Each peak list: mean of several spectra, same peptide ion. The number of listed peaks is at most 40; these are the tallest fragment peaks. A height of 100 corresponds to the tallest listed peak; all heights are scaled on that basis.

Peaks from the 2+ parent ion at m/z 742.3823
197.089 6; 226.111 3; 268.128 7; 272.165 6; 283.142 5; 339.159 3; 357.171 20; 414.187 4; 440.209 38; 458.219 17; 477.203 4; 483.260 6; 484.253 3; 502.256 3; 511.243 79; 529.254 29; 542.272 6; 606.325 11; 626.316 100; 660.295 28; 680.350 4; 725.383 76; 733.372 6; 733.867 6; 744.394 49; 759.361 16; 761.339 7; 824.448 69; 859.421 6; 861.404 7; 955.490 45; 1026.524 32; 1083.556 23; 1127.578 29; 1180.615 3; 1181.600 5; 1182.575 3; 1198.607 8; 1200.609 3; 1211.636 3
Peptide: (ac)-ATAATAMVVPEQPR (confident)
PTMs: acetylation on the N-terminus
Chemical formula: C63H106N18O21S
Theoretical neutral mass: 1482.7501 Da
Intensity explained: 80%
Cleavages seen: 9 of 13
Peak labels: 272.17: y2; 626.32: y5; 725.38: y6; 824.45: y7; 1026.52: y9; 1127.58: y10; 1198.61: y11; 357.17: b4; 458.22: b5; 529.25: b6; 660.30: b7; 759.36: b8; 955.49: b10; 197.09: b2-H2O; 268.13: b3-H2O; 339.16: b4-H2O; 440.21: b5-H2O; 511.24: b6-H2O; 733.37: prec-H2O++; 733.87: prec-NH3++; 226.11: int. QP

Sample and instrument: Origin (species): Zea mays. Dissociation method: CID.